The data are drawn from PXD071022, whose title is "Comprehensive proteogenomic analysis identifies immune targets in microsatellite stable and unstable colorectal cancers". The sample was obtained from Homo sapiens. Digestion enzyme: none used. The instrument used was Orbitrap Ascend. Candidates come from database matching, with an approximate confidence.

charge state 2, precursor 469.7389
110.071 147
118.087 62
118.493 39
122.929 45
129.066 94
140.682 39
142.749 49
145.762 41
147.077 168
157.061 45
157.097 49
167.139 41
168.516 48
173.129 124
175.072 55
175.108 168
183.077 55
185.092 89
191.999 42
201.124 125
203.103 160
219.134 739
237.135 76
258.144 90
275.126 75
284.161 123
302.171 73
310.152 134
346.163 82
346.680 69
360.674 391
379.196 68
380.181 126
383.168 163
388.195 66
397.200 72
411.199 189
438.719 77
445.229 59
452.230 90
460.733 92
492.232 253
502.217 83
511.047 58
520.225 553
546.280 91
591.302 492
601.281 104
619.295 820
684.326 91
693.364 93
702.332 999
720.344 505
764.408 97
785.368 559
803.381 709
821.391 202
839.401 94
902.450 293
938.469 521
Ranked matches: {"SSAHHVTTV": "99%"}
PTMs: none | Bond coverage: 7 of 8 | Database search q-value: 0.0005 | Taxon: Homo sapiens
Explained peaks: 702.332 b7-H2O; 619.295 b6; 219.134 y2; 803.381 b8-H2O; 520.225 b5; 938.469 parent; 720.344 b7; 591.302 a6; 360.674 b7²⁺; 492.232 a5; 821.391 b8; 411.199 b8²⁺; 147.077 a2; 175.108 int(TT-CO); 383.168 b4; 203.103 int(TT); 110.071 H immonium; 310.152 b6²⁺; 201.124 y2-H2O; 601.281 b6-H2O; 764.408 y7; 693.364 y6; 460.733 parent-H2O²⁺; 185.092 int(TT-H2O); 502.217 b5-H2O; 346.163 int(AHH); 237.135 int(HV); 275.126 int(HH); 302.171 y3-H2O; 118.087 y1; 445.229 int(AHHV); 175.072 b2; 157.061 b2-H2O